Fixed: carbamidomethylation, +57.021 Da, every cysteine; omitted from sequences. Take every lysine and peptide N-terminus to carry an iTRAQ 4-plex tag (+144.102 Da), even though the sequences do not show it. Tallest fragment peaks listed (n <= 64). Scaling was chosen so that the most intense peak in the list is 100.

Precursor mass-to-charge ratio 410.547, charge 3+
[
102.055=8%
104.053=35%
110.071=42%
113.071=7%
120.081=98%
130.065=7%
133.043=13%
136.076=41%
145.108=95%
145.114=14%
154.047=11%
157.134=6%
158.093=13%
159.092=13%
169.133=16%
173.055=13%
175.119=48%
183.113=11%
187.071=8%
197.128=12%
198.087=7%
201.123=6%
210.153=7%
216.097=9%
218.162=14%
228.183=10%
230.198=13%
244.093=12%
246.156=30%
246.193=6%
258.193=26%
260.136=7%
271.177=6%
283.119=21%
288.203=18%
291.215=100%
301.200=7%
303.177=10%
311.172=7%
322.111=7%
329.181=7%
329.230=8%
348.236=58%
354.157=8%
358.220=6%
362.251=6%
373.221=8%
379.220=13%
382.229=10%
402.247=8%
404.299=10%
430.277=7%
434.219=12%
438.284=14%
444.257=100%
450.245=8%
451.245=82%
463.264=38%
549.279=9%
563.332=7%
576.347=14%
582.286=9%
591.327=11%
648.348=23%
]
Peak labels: imm. M = 104.053, imm. F = 120.081, imm. C(cam) = 133.043, intact tag = 145.108, a1 = 230.198, b1 = 258.193, y1 = 291.215, b2 = 329.230, y2-NH3 = 434.219, b3 = 444.257, y2 = 451.245, a4 = 563.332, y3 = 582.286, b4 = 591.327, b5 = 648.348
Sequence: IADFGMCK
Posterior probability: 85%
Alternative assignments: LADFGMCK (10%)
I/L variants: identical fragment masses.
Modified residues: only the fixed ones
Monoisotopic mass: 1228.6188 Da
Matched intensity: 48%
Backbone bonds with an ion: 7 of 7
Observed mass: 1228.619 Da
Order not shown by the fragments: none

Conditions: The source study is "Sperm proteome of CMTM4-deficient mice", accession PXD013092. Derived from Mus musculus. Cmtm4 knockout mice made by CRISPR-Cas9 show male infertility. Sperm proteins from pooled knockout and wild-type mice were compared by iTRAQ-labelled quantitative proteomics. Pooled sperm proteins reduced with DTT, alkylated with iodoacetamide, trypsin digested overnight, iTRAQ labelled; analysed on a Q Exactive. Experimental condition: material: sperm; itraq mix: Cmtm4 knockout and wild type. Protease used: trypsin. Spectrometer: Q Exactive.